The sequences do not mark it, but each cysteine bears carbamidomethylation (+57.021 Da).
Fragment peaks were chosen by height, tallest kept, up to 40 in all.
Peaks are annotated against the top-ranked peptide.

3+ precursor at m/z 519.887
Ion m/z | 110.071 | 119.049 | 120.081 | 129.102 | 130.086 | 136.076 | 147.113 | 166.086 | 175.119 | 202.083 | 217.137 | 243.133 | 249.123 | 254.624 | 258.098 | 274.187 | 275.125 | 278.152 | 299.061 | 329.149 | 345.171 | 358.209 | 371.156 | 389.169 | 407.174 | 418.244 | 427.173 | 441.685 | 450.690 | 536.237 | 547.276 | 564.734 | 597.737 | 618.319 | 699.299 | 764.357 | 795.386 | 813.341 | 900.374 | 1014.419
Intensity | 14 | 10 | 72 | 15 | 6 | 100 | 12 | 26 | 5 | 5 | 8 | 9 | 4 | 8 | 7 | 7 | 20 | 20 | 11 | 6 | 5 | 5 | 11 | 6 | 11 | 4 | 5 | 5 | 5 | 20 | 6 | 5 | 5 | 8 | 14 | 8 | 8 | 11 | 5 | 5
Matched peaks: 166.09 = y1 +F, 329.15 = y2 +Y, 275.13 = b2 +HH, 389.17 = b3 +N, 536.24 = b4 +F, 699.30 = b5 +Y, 813.34 = b6 +N, 407.17 = b6²⁺, 900.37 = b7 +S, 450.69 = b7²⁺, 1014.42 = b8 +N, 564.73 = b9²⁺ +N, 371.16 = b3-H2O, 441.69 = b7-H2O²⁺, 202.08 = internal NS, 110.07 = immonium H, 120.08 = immonium F, 136.08 = immonium Y
Hits:
1. HHNFYNSNNTYF [very strong, 99%]
Modifications: none
Formula: C71H88N20O21
Calculated mass: 1556.6433 Da
Matched intensity: 66%
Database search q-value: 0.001
Protein: Outer membrane protein beta-barrel domain-containing protein (PBR_0546, D8DZT1)
Position in protein: 47-58
Cleavage: one end was not made by the enzyme
Stretches of unproven order: none

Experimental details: Origin (species): Segatella baroniae B14. Sample conditions: strain: B14; material: cells; medium: M2-B. Cleaved with trypsin. Setup: Q Exactive HF, HCD.